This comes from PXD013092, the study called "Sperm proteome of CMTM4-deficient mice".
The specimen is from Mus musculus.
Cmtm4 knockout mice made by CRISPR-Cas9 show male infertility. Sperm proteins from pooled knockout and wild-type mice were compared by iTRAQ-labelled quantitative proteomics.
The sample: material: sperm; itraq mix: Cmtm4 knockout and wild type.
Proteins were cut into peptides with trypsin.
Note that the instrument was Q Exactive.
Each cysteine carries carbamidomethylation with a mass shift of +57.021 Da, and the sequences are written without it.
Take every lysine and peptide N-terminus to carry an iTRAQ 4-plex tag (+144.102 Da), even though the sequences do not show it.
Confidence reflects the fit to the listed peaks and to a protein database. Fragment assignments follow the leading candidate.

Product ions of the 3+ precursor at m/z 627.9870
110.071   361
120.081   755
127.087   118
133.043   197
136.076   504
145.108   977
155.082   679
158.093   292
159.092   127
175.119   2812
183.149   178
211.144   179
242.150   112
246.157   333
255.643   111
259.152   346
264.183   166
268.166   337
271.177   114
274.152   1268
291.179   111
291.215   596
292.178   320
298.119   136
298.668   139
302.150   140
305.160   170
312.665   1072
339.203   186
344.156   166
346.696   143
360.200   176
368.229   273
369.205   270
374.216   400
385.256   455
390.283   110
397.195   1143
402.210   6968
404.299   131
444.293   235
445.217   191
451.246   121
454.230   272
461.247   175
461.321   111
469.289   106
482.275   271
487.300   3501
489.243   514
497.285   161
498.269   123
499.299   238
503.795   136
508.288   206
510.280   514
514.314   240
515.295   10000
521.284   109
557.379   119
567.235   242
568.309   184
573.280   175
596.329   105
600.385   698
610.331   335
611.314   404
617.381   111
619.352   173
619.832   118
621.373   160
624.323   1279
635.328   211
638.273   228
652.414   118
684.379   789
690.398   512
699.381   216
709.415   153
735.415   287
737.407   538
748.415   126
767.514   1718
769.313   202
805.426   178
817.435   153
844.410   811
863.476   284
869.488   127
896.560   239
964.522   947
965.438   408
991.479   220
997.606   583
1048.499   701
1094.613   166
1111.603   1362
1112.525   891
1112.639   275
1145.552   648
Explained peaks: 175.119 (y1+); 385.256 (y3+); 499.299 (y4+); 684.379 (y6+); 844.410 (y7+); 991.479 (y8+); 1048.499 (y9+); 1145.552 (y10+); 573.280 (y10++); 397.195 (b2+); 510.280 (b3+); 255.643 (b3++); 624.323 (b4+); 312.665 (b4++); 737.407 (b5+); 369.205 (b5++); 158.093 (y1-NH3+); 271.177 (y2-NH3+); 368.229 (y3-NH3+); 610.331 (y5-NH3+); 360.200 (b5-H2O++); 817.435 (b6-NH3+); 596.329 (a4+); 709.415 (a5+); 268.166 (internal LPG); 302.150 (internal PGF); 110.071 (H immonium); 120.081 (F immonium); 133.043 (C(cam) immonium); 145.108 (cleaved tag)
ID: DHINLPGFCGQNPLR
Confidence in the match: high
Alternatives: none
Mods: only the fixed ones
Formula: C79[13C]3H128N25[15N]O23S
Error: -2.4 ppm
Share of listed intensity explained: 28%
Cleavages seen: 11 of 14
Order not fixed by the main ion series: D1-H2, G10-Q11, P13-L14